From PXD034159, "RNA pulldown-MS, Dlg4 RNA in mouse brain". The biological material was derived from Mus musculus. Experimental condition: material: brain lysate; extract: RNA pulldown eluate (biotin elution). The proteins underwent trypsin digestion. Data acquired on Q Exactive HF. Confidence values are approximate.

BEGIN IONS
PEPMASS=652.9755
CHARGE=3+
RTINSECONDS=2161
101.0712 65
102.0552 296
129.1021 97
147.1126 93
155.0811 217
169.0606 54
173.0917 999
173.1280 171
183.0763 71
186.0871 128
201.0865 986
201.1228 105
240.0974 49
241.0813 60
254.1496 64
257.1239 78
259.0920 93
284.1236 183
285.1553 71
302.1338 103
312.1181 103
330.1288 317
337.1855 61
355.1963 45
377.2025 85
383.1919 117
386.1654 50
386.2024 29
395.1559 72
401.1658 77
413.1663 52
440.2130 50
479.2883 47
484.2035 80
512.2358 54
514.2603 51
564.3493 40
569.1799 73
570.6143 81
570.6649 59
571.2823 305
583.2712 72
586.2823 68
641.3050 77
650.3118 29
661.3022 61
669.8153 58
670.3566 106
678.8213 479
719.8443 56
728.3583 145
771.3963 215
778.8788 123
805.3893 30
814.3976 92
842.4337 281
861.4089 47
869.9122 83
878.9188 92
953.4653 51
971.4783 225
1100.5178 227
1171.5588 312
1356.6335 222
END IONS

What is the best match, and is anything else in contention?
AEEATVGQAEEATVGHTEK (confident)

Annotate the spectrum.
101.0712: imm(Q)
102.0552: imm(E)
129.1021: y1-H2O
147.1126: y1
173.0917: a2
173.1280: internal TV-CO
183.0763: b2-H2O
186.0871: internal GQ
201.0865: b2
201.1228: internal TV
241.0813: internal EE-H2O
257.1239: internal GQA
259.0920: internal EE
285.1553: internal VGQ
302.1338: a3
312.1181: b3-H2O
330.1288: b3
377.2025: y3
386.1654: internal GQAE
386.2024: y7 2+
401.1658: b4
484.2035: b5-H2O
514.2603: y4
571.2823: y5
583.2712: b6-H2O
586.2823: y11 2+
641.3050: y12-H2O 2+
650.3118: y12 2+
669.8153: y13-H2O 2+
670.3566: y6
678.8213: y13 2+
719.8443: y14-NH3 2+
728.3583: y14 2+
771.3963: y7
778.8788: y15 2+
805.3893: y16-H2O 2+
814.3976: y16 2+
842.4337: y8
869.9122: y17-H2O 2+
878.9188: y17 2+
953.4653: y9-H2O
971.4783: y9
1100.5178: y10
1171.5588: y11
1356.6335: y13

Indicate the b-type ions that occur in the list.
b2, b3 and b4.

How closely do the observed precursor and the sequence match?
The theoretical value, m/z 652.9764, yields a relative error of -1.3 ppm.